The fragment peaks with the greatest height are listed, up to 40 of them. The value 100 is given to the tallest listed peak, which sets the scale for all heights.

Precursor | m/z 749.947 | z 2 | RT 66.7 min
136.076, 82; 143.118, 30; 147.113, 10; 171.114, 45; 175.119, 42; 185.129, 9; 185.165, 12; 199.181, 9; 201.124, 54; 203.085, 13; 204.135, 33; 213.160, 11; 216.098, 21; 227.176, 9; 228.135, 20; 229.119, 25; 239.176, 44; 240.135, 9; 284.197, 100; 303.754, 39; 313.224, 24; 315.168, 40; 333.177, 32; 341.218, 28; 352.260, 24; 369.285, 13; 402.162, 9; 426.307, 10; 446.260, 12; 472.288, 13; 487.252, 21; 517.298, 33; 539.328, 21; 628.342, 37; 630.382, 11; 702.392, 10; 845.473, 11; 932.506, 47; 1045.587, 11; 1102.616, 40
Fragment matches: 147.113 -> y1 | 204.135 -> y2 | 333.177 -> y3 | 446.260 -> y4 | 517.298 -> y5 | 630.382 -> y6 | 845.473 -> y8 | 932.506 -> y9 | 1045.587 -> y10 | 1102.616 -> y11 | 171.114 -> b2 | 284.197 -> b3 | 315.168 -> y3-H2O | 143.118 -> a2 | 185.129 -> internal LA | 199.181 -> internal LL-CO | 201.124 -> internal LS | 216.098 -> internal NT | 227.176 -> internal LL | 341.218 -> internal GLLG
Suggested sequence: LGLLGLSNTLAIEGK (0.99)
Modified residues: none; Chemical formula: C67H119N17O21; Calculated mass: 1497.8766 Da; Share of listed intensity explained: 55%; Bonds covered: 12 of 14; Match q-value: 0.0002; Source protein: Peroxisomal multifunctional enzyme type 2 (HSD17B4, A0A3Q2L8I3); Taxon: Equus caballus; Residues the ladder does not order: L1-G2, N8-T9

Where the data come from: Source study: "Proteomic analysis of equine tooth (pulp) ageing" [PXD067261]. The sample comes from Equus caballus. Sample details: material: dental pulp of cheek tooth; extract: guanidine hydrochloride extract. Cleavage enzyme: trypsin. MS instrument: Q Exactive HF.